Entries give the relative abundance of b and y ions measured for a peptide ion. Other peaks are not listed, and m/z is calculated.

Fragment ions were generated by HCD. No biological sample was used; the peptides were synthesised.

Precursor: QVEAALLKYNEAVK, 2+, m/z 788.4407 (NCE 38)
1348.75[34.5] "y12"
1330.70[12.1] "b12"
1219.70[24.1] "y11"
1148.67[41.4] "y10"
1077.63[39.6] "y9"
964.55[63.8] "y8"
851.46[74.1] "y7"
724.41[39.6] "y13^2"
723.37[100.0] "y6"
674.88[6.9] "y12^2"
612.34[19.0] "b6"
560.30[41.4] "y5"
499.25[22.4] "b5"
446.26[17.2] "y4"
428.21[10.3] "b4"
357.18[39.6] "b3"
317.22[37.9] "y3"
246.18[44.8] "y2"
228.13[63.8] "b2"
147.11[100.0] "y1"

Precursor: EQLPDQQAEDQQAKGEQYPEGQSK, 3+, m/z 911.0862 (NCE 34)
1892.86[2.0] "y17"
1821.82[1.0] "y16"
1692.78[2.0] "y15"
1577.76[2.0] "y14"
1449.70[3.0] "y13"
1321.64[11.0] "y12"
1250.60[13.0] "y11"
1237.58[1.0] "y22^2"
1181.03[14.0] "y21^2"
1154.50[1.0] "b10"
1132.51[5.0] "y20^2"
1122.51[28.0] "y10"
1074.99[3.0] "y19^2"
1065.48[5.0] "y9"
1010.96[3.0] "y18^2"
946.93[9.0] "y17^2"
936.44[7.0] "y8"
911.42[10.0] "y16^2"
846.89[3.0] "y15^2"
839.39[2.0] "b7"
808.38[22.0] "y7"
805.38[2.0] "b14^2"
789.38[3.0] "y14^2"
711.33[2.0] "b6"
661.32[4.0] "y12^2"
645.32[100.0] "y6"
625.80[5.0] "y11^2"
548.27[8.0] "y5"
419.22[35.0] "y4"
371.19[9.0] "b3"
362.20[3.0] "y3"
258.11[92.0] "b2"
234.14[17.0] "y2"
147.11[4.0] "y1"

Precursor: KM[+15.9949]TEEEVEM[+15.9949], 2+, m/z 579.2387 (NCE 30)
992.42[32.0] "b8"
863.38[45.0] "b7"
764.31[28.0] "b6"
635.27[10.0] "b5"
506.23[6.0] "b4"
394.16[7.0] "y3"
382.66[2.0] "b6^2"
377.19[3.0] "b3"
295.10[37.0] "y2"
276.14[5.0] "b2"
166.05[100.0] "y1"